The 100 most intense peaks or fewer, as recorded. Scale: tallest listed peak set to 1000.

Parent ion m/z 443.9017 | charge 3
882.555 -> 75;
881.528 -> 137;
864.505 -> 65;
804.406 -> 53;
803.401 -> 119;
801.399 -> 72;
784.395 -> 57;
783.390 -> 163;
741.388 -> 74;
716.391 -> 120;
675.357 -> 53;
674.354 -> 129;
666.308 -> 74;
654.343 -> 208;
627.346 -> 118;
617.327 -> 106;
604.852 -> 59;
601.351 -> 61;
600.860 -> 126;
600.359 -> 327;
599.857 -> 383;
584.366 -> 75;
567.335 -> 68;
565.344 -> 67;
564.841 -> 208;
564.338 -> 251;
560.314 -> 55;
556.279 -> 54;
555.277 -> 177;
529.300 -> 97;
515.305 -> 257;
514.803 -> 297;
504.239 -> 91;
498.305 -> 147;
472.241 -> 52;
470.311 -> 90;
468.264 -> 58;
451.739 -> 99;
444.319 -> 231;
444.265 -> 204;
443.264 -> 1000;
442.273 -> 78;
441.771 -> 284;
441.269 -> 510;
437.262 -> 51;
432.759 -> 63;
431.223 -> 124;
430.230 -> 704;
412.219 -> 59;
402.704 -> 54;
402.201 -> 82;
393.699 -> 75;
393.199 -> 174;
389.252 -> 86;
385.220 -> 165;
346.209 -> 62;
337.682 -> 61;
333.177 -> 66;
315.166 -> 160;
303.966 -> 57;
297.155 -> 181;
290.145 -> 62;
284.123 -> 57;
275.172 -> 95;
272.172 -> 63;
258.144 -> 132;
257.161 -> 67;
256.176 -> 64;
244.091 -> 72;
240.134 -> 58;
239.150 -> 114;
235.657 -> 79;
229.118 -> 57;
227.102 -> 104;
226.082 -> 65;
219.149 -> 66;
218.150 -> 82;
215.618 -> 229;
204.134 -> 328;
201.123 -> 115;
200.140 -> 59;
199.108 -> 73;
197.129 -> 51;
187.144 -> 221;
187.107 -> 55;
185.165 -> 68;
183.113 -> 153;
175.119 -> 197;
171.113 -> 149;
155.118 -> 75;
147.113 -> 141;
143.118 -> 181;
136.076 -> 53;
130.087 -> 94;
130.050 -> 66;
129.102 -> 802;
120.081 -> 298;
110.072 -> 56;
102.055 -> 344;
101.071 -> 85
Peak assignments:
mz,ion
147.11,y1 +K
204.13,y2 +G
333.18,y3 +E
430.23,y4 +P
215.62,y4 2+
529.30,y5 +V
801.40,b7
129.10,y1-H2O
130.09,y1-NH3
187.11,y2-NH3
315.17,y3-H2O
412.22,y4-H2O
555.28,b5-H2O
654.34,b6-H2O
783.39,b7-H2O
102.06,a1
284.12,internal-PEG
472.24,internal-KDVE
556.28,b5-H2O 13C
784.40,b7-H2O 13C
Possible sequences:
* ESLKDVEVPEGK, 90%
Chemical formula: C57H96N14O22
Theoretical neutral mass: 1328.6824 Da
Error: +0.7 ppm
Taxon: Mus musculus
Observed mass: 1328.683 Da

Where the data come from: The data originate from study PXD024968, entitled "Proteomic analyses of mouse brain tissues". Sampled organism(s): Mus musculus. The study examines brain proteome changes in a creatine transporter (Slc6a8) knockout mouse model of creatine transporter deficiency and the effect of intranasal dodecyl creatine ester treatment. Label-free proteomics was done on cortex, hippocampus, cerebellum, brain stem and muscle from wild-type, vehicle-treated knockout and treated knockout mice (8 per group). This run set holds vehicle-treated knockout and wild-type mice. Digestion of the proteins employed trypsin. Instrument used: Q Exactive HF. Fragmentation used: HCD.